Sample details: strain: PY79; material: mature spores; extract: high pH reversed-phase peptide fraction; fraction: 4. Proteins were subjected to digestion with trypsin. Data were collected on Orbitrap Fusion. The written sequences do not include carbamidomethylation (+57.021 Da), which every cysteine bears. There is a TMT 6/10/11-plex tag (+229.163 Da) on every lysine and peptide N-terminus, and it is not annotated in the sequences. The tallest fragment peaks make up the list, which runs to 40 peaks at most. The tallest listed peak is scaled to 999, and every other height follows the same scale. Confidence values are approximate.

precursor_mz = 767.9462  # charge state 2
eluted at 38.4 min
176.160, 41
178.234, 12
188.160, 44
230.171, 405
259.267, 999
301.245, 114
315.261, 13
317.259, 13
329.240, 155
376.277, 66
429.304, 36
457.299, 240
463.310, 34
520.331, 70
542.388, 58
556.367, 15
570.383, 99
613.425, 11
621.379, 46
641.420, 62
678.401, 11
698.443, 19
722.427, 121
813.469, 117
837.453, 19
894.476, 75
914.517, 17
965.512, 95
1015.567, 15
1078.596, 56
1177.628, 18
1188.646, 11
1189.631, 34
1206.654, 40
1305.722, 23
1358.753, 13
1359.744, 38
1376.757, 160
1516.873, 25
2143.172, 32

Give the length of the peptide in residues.
Number of residues: 11.

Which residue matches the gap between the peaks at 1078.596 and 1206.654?
The gap comes to 128.058. The residue that fits is glutamine (Q), residue mass 128.059.

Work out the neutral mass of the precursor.
Mass (neutral) 1533.878 Da, computed as (m/z − 1.00728) × 2.

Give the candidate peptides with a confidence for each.
VQLAGDTTGSK (confidence 0.99)

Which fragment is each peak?
230.17 tag ion, 301.25 a1+, 329.24 b1+, 376.28 y1+, 429.30 a2+, 457.30 b2+, 463.31 y2+, 520.33 y3+, 542.39 a3+, 570.38 b3+, 613.43 a4+, 621.38 y4+, 641.42 b4+, 698.44 b5+, 722.43 y5+, 813.47 b6+, 837.45 y6+, 894.48 y7+, 914.52 b7+, 965.51 y8+, 1015.57 b8+, 1078.60 y9+, 1188.65 y10-H2O+, 1189.63 y10-NH3+, 1206.65 y10+